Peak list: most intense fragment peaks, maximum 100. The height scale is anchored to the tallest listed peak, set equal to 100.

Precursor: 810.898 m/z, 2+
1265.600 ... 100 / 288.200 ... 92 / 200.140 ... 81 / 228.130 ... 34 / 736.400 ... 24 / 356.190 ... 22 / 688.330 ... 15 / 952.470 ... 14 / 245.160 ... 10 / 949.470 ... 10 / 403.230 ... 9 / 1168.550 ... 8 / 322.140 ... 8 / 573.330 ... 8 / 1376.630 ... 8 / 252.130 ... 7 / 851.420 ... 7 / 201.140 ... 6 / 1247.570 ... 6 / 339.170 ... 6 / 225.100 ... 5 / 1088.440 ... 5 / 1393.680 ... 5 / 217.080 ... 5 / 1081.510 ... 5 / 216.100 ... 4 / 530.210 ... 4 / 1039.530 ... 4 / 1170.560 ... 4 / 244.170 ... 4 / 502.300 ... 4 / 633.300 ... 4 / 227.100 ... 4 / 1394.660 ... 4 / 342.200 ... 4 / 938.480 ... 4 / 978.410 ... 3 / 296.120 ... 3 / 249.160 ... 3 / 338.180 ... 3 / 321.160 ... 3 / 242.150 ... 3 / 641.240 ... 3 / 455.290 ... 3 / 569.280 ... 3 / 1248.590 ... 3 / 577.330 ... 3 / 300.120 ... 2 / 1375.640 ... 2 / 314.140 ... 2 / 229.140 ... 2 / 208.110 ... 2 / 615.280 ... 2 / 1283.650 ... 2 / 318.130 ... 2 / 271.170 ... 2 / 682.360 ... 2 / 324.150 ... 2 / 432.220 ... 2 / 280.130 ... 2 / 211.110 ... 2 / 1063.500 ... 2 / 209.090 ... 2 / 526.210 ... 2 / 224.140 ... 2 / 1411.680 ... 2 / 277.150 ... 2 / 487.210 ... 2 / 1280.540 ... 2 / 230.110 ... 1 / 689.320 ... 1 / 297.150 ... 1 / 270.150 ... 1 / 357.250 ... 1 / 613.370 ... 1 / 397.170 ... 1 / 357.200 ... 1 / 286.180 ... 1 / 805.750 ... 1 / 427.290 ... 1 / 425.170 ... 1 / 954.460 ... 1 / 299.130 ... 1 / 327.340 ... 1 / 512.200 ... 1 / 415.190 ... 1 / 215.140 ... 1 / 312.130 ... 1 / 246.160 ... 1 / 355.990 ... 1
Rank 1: NIQPSETDYAVDIR 0.99
PTMs: none
Elemental formula: C69H109N19O26
Calculated mass: 1619.7791 Da
Explained intensity: 74%
Bond coverage: 11 of 13
Peptide ends: one end was not made by the enzyme
Order not shown by the fragments: N1-I2, I13-R14
Identified fragments: 288.200 [y2]; 403.230 [y3]; 502.300 [y4]; 573.330 [y5]; 736.400 [y6]; 851.420 [y7]; 952.470 [y8]; 1081.510 [y9]; 1168.550 [y10]; 1265.600 [y11]; 633.300 [y11++]; 1393.680 [y12]; 228.130 [b2]; 356.190 [b3]; 1063.500 [y9-H2O]; 1247.570 [y11-H2O]; 1248.590 [y11-NH3]; 1375.640 [y12-H2O]; 1376.630 [y12-NH3]; 688.330 [y12-H2O++]; 211.110 [b2-NH3]; 338.180 [b3-H2O]; 339.170 [b3-NH3]; 200.140 [a2]; 217.080 [int SE]; 242.150 [int IQ]; 300.120 [int SET-H2O]; 318.130 [int SET]; 530.210 [int PSETD]

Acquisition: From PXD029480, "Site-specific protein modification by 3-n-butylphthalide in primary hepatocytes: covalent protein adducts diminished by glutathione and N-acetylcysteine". In terms of species, the sample is from Rattus norvegicus. The study compares the hepatotoxicity of 3-n-butylphthalide and its major metabolites in primary human and rat hepatocytes, and maps covalent protein adducts formed by the reactive metabolite 3-OH-NBP. It also tests whether glutathione or N-acetylcysteine reduces these adducts. The single deposited run appears to be a control sample from rat hepatocytes. Digestion of the proteins employed trypsin. Measurements were performed with Q Exactive HF-X as the instrument.